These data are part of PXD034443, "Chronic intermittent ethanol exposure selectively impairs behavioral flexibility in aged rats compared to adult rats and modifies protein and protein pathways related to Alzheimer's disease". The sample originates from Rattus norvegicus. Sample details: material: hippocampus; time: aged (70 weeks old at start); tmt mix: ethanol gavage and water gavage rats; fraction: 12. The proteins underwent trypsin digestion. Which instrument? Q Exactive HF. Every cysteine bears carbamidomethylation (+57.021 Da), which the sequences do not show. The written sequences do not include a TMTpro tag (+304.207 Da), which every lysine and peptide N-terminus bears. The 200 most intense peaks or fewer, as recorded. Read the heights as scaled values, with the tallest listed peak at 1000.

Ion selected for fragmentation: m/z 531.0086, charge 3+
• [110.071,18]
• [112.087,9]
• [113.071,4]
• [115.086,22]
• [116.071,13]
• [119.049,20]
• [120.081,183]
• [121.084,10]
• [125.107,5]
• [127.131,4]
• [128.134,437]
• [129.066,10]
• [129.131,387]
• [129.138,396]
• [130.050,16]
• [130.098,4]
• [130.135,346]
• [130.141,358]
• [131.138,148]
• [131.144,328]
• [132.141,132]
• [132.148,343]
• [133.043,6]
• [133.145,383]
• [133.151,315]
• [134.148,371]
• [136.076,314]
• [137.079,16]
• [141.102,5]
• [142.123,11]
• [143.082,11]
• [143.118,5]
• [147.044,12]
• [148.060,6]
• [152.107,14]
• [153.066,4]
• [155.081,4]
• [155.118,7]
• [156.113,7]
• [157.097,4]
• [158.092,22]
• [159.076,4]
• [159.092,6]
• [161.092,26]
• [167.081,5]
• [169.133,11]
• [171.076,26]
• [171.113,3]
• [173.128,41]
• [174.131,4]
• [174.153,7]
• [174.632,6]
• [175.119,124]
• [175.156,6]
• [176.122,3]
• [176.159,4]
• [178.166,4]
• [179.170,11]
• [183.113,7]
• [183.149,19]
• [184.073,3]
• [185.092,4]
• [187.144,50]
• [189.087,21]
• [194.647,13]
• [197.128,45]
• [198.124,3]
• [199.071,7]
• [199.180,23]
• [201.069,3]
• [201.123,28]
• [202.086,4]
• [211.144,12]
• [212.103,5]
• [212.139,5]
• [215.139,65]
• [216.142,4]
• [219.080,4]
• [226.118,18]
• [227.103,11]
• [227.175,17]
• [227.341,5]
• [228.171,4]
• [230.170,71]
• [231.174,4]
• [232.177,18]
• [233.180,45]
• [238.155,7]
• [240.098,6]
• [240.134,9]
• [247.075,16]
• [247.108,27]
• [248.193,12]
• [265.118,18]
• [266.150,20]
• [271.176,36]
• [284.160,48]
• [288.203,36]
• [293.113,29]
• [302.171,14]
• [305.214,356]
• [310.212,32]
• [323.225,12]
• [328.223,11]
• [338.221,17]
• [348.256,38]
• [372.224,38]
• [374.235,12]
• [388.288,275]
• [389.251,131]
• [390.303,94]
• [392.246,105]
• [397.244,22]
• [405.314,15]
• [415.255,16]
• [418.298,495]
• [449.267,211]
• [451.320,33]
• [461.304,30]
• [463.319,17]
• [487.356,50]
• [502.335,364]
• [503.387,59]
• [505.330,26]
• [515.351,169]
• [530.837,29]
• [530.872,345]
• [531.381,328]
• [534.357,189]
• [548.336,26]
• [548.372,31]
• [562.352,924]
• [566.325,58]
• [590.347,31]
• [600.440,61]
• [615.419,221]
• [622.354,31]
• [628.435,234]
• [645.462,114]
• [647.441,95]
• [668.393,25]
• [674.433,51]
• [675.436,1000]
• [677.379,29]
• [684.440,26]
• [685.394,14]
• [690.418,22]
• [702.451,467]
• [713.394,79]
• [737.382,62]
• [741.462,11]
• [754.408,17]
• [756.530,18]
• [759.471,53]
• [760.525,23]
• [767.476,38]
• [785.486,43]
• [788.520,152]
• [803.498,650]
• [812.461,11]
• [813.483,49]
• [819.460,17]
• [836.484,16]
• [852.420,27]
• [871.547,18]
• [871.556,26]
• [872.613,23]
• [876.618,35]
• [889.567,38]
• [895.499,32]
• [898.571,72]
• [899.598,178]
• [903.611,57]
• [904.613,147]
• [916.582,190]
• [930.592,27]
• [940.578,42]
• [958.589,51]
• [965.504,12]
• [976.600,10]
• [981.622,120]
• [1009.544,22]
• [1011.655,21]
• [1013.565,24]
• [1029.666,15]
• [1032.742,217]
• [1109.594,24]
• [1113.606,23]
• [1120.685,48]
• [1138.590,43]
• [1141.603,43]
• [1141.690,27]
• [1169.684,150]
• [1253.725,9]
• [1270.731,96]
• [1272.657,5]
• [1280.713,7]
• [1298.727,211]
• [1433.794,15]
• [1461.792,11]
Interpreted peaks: 175.119 [y1 +R], 288.203 [y2 +L], 389.251 [y3 +T], 502.335 [y4 +L], 615.419 [y5 +I], 702.451 [y6 +S], 803.498 [y7 +T], 916.582 [y8 +L], 1029.666 [y9 +L], 392.246 [b1 +S], 449.267 [b2 +G], 562.352 [b3 +L], 675.436 [b4 +L], 788.520 [b5 +L], 889.567 [b6 +T], 976.600 [b7 +S], 158.092 [y1-NH3], 271.176 [y2-NH3], 372.224 [y3-NH3], 684.440 [y6-H2O], 785.486 [y7-H2O], 898.571 [y8-H2O], 1011.655 [y9-H2O], 871.556 [b6-H2O], 958.589 [b7-H2O], 534.357 [a3], 647.441 [a4], 760.525 [a5], 143.118 [int GL-CO], 161.092 [int TS-CO], 171.076 [int TS-H2O], 171.113 [int GL], 173.128 [int SI-CO], 183.113 [int SI-H2O], 187.144 [int LT-CO], 189.087 [int TS], 197.128 [int LT-H2O], 199.180 [int LL-CO], 201.123 [int SI], 215.139 [int LT], 227.175 [int LL], 284.160 [int LTS-H2O], 302.171 [int LTS], 310.212 [int LLT-H2O], 328.223 [int LLT], 415.255 [int LLTS], 112.087 [imm. R-NH3], 305.214 [intact tag], 127.131 [reporter], 128.134 [reporter], 129.131 [reporter], 129.138 [reporter], 130.135 [reporter], 130.141 [reporter], 131.138 [reporter], 131.144 [reporter], 132.141 [reporter], 132.148 [reporter], 133.145 [reporter], 133.151 [reporter], 134.148 [reporter], 174.131 [int SI-CO isotope], 176.122 [y1 isotope], 216.142 [int LT isotope]
Peptide matches:
1. SGLLLTSILTLR (almost certain)
Calculated mass: 1590.0041 Da
Mass error: -0.1 ppm
Bond coverage: 11 of 11
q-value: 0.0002
Residues whose order the peaks leave open: none